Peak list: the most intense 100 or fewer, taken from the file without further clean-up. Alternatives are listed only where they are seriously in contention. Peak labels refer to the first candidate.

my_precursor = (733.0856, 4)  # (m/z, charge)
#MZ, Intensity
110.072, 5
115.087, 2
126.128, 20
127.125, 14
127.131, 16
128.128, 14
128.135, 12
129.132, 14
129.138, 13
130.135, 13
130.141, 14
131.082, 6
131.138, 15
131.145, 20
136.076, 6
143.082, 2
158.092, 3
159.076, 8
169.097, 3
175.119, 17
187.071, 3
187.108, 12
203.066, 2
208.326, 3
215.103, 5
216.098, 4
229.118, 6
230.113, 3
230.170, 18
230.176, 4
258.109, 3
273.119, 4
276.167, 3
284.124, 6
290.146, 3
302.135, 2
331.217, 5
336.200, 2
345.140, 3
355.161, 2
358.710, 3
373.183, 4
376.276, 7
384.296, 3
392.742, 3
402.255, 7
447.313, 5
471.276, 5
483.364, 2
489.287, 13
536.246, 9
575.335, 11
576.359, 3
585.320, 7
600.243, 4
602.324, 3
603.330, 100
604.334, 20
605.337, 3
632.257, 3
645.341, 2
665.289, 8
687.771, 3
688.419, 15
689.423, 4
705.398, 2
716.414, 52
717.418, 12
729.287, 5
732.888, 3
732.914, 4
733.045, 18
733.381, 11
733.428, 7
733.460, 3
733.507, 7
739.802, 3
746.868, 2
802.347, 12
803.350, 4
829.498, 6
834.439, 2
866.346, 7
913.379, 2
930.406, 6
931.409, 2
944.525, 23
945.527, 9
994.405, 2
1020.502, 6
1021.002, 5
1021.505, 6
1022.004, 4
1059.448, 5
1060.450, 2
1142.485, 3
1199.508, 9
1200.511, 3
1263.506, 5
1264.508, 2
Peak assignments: 603.330 (b4); 716.414 (b5); 944.525 (b7); 131.145 (reporter ion); 126.128 (reporter ion); 604.334 (b4 13C); 230.170 (whole tag); 175.119 (y1); 127.131 (reporter ion); 688.419 (a5); 131.138 (reporter ion); 130.141 (reporter ion); 128.128 (reporter ion); 127.125 (reporter ion); 129.132 (reporter ion); 130.135 (reporter ion); 129.138 (reporter ion); 489.287 (b3); 717.418 (b5 13C); 802.347 (y6-64); 128.135 (reporter ion); 187.108 (int VS); 575.335 (a4); 536.246 (y4-64); 945.527 (b7 13C); 159.076 (int AS); 665.289 (y5-64); 402.255 (b2); 585.320 (b4-18); 866.346 (y6); 829.498 (b6); 930.406 (y7-64); 284.124 (int DVS-18); 131.082 (int AS-28); 229.118 (int ID); 136.076 (immonium Y); 110.072 (immonium H); 1059.448 (y8-64); 215.103 (int DV); 729.287 (y5); 471.276 (b3-18); 1263.506 (y10-64); 331.217 (b1); 273.119 (y2-17); 373.183 (y3-64); 600.243 (y4); 803.350 (y6-64 13C); 689.423 (a5 13C); 216.098 (int SQ); 169.097 (int VS-18); 187.071 (int AD); 158.092 (y1-17); 605.337 (b4 13C2); 258.109 (int EQ); 345.140 (int SAAD); 230.113 (int SAA); 290.146 (y2); 302.135 (int DVS); 115.087 (int AA-28); 143.082 (int AA); 1060.450 (y8-64 13C); 994.405 (y7); 1264.508 (y10-64 13C); 203.066 (int DS); 931.409 (y7-64 13C)
ID: (tmt)-TASNIIDVSAADSQGM(ox)EQHEYM(ox)DR
How sure: confident, 99%
Mods: a TMT 6/10/11-plex tag on the N-terminus, oxidation on M16 and oxidation on M22; Chemical formula: C116[13C]4H190N33[15N]O47S2; Monoisotopic mass: 2928.3069 Da; Precursor mass error: +2.2 ppm; Organism: Homo sapiens; Residues the ladder does not order: V8-E17, Y21-M22

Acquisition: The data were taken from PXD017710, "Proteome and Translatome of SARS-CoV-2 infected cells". The sample is from Homo sapiens. Human cells were infected with SARS-CoV-2 and their proteome and translatome were profiled at 2, 6, 10 and 24 hours after infection. Samples were multiplexed with TMT labelling, with a bridge channel of control sample, and the pooled multiplex was fractionated by high-pH reversed-phase chromatography. Experimental condition: run type: fraction series; material: cells; fraction: 2. enzyme=trypsin. Peptides were fragmented with HCD and the spectra were recorded on Q Exactive HF.